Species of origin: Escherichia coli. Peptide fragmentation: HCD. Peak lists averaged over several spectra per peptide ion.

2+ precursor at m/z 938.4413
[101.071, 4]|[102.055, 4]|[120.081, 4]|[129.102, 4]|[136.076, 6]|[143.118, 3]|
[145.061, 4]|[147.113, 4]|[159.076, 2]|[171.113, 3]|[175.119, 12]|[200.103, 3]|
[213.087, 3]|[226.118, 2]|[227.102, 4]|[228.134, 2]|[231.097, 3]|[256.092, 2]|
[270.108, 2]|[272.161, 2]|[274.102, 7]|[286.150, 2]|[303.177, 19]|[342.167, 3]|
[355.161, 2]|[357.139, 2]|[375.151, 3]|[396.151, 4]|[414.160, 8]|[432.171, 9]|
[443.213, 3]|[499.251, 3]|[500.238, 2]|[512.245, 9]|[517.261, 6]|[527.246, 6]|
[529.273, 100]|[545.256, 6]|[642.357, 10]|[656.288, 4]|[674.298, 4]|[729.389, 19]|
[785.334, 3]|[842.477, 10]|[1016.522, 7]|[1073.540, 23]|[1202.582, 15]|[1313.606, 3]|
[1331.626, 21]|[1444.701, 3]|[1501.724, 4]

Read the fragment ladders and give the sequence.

The neutral mass calculated from the precursor m/z 938.4413 and charge 2+ is 1874.868 Da.

From the C-terminus, the y series, with water plus one proton (19.018) as its origin:
y1 175.119: +156.101 = R
y2 303.177: +128.058 = Q
y4 529.273: +226.096 = a gap consistent with E + P
y5 642.357: +113.084 = L/I
y6 729.389: +87.032 = S
y7 842.477: +113.088 = L/I
y 1016.522: +174.045 = a gap consistent with A + C, or S + S
y 1073.540: +57.018 = G
y 1202.582: +129.042 = E
y 1331.626: +129.044 = E
y 1501.724: +170.098 = a gap consistent with A + V, or G + L/I
From the final y ion to the whole peptide (MH+): 374.15 = a gap that this step does not resolve

The b ladder begins at 1.007 (a proton) and is read from the N-terminus:
b2 145.061: +144.054 = a gap consistent with G + S
b3 274.102: +129.041 = E
b4 375.151: +101.049 = T
b5 432.171: +57.020 = G
b6 545.256: +113.085 = L/I
b7 674.298: +129.042 = E

That gives {144.054}ETGLEEG{174.045}LSL{226.096}QR; these steps do not settle the rest. I and L are not distinguished.

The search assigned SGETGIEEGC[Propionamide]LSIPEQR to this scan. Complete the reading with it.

SG weighs 144.053, for the gap of 144.054.
C[Propionamide] weighs 174.046, for the gap of 174.045.
PE weighs 226.095, for the gap of 226.096.
Its calculated mass is 1874.868 Da, and the precursor gives 1874.868.

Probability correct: 99%
Annotation:
529.273  y4
1073.540  y9
1331.626  y11
303.177  y2
729.389  y6
1202.582  y10
175.119  y1
642.357  y5
842.477  y7
432.171  b5
512.245  y4-NH3
414.160  b5-H2O
274.102  b3
1016.522  y8
527.246  b6-H2O
545.256  b6
517.261  a6
227.102  internal PE
1501.724  y13
145.061  b2
656.288  b7-H2O
674.298  b7
102.055  imm E
101.071  imm Q
171.113  internal GI
143.118  internal GI-CO
375.151  b4
213.087  internal ET-H2O
231.097  internal ET
785.334  b8-H2O
1313.606  y11-H2O
286.150  y2-NH3
272.161  internal TGI
159.076  internal TG
256.092  b3-H2O
357.139  b4-H2O
355.161  internal PEQ